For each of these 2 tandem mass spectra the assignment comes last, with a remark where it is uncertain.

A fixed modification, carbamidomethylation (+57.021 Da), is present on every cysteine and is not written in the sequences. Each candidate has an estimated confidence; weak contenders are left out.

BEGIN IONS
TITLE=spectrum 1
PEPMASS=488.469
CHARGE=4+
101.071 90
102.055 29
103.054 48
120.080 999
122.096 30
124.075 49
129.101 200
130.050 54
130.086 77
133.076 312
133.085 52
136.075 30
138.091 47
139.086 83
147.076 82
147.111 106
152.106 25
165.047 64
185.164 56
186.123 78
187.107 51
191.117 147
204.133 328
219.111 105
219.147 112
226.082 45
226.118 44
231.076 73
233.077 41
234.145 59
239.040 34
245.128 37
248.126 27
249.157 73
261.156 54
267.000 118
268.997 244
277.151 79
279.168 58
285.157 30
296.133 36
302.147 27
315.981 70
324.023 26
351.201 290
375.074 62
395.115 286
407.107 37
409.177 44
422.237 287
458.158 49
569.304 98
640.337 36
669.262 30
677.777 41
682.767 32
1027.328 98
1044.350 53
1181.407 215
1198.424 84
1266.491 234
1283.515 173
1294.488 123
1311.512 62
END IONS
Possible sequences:
* QDFAEATNEPGLAFAFGK with a calcium ion in place of two protons (+37.947 Da) (unlocalised) (confidence 40%)
* other (confidence 60%)
Interpreted peaks:
a1: 101.071
E immonium: 102.055
F immonium: 120.080
y1-H2O: 129.101
y1-NH3: 130.086
y1: 147.111
y2-H2O: 186.123
y2-NH3: 187.107
int. FA-CO: 191.117
y2: 204.133
int. FA: 219.111
y5 2+: 285.157
y3: 351.201
y4: 422.237
y5: 569.304
y6: 640.337
b9-NH3: 1027.328
b9: 1044.350
b11-NH3: 1181.407
b11: 1198.424
a12: 1283.515
b12-NH3: 1294.488
b12: 1311.512

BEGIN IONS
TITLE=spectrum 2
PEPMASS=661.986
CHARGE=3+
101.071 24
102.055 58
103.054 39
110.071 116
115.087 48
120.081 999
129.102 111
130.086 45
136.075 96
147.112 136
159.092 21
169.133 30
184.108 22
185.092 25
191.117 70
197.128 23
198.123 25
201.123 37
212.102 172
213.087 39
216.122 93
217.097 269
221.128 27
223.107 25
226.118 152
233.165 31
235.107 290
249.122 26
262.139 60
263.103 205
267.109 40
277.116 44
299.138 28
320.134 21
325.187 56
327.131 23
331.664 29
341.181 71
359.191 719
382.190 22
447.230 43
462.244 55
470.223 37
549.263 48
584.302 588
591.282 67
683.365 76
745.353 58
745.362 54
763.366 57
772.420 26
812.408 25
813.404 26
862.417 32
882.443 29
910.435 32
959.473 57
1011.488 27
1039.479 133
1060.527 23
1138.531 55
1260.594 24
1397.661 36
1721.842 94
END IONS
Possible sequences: no reliable match

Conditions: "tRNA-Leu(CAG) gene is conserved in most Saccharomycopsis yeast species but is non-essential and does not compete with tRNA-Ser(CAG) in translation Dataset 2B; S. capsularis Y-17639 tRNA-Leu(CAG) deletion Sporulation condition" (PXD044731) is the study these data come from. Origin (species): Saccharomycopsis capsularis. Sample details: strain: NRRL Y-17639; genotype: tRNA-Leu(CAG) deletion; material: cells; treatment: sporulation condition; medium: YM agar; time: 24 days at 25 °C. Enzymatic digestion was performed using trypsin. Spectra were acquired on Q Exactive. The software merged each recognised isotope cluster into one peak at charge 1.